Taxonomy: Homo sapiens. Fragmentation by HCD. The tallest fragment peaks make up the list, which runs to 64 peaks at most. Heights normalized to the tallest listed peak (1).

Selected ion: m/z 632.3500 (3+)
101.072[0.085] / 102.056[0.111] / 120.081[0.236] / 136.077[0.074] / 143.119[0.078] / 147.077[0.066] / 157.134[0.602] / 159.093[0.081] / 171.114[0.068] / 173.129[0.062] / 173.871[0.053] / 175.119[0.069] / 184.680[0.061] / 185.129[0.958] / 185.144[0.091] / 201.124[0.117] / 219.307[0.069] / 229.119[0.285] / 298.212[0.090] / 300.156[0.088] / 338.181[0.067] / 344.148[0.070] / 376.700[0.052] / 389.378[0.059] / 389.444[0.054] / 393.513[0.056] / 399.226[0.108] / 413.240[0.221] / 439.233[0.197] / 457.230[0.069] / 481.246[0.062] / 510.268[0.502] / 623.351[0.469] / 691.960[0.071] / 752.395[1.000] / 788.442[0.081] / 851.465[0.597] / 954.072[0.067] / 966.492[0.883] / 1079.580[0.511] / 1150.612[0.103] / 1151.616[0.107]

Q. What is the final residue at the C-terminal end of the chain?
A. Arginine, R.

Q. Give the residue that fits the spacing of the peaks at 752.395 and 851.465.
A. They sit 99.070 apart, and that matches valine (V) (residue mass 99.068).

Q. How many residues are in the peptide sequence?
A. Length: 17 residues.

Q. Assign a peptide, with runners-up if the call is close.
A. AM[+15.9949]LGVKLSLDVEIATYR
Reliability: 0.95

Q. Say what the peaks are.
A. 102.056 -> imm. E, 136.077 -> imm. Y, 143.119 -> int(LG-CO), 157.134 -> int(IA-CO), 171.114 -> int(LG), 173.129 -> int(LS-CO), 175.119 -> y1, 185.129 -> int(IA), 201.124 -> int(LS), 229.119 -> int(LD), 338.181 -> y2, 344.148 -> int(DVE), 376.700 -> y6++, 413.240 -> int(VEIA), 439.233 -> y3, 457.230 -> int(LDVE), 510.268 -> y4, 623.351 -> y5, 752.395 -> y6, 851.465 -> y7, 966.492 -> y8, 1079.580 -> y9